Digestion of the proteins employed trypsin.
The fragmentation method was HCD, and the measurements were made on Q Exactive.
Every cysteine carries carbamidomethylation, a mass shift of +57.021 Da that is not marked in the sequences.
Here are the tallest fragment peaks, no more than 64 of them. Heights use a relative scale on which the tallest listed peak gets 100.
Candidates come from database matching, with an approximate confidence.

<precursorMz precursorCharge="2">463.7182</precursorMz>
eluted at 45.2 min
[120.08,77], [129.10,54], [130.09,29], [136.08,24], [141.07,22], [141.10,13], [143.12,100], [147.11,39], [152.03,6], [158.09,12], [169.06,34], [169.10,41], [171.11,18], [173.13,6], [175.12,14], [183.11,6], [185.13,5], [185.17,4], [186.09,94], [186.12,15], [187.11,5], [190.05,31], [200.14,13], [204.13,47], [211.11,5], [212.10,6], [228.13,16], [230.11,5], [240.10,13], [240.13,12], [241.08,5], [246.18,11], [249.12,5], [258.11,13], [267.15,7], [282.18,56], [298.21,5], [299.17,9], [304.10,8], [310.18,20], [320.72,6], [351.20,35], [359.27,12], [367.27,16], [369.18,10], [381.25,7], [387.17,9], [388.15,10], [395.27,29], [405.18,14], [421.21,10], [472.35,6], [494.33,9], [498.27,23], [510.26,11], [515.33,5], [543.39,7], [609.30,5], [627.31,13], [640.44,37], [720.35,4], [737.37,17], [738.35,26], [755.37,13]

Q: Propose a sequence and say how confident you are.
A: (ac)-M(ox)NLAEYK
Assignment confidence: near certain

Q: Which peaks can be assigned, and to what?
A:
- y1-H2O, 129.10
- y1-NH3, 130.09
- Y immonium, 136.08
- y1, 147.11
- b1, 190.05
- b2-CH4SO, 240.10
- b2, 304.10
- y2, 310.18
- y3-H2O, 421.21
- y4, 510.26
- y6-NH3, 720.35

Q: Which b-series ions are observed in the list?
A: b1 and b2.

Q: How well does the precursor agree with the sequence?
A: Theory gives m/z 463.7180; the error is then +0.4 ppm.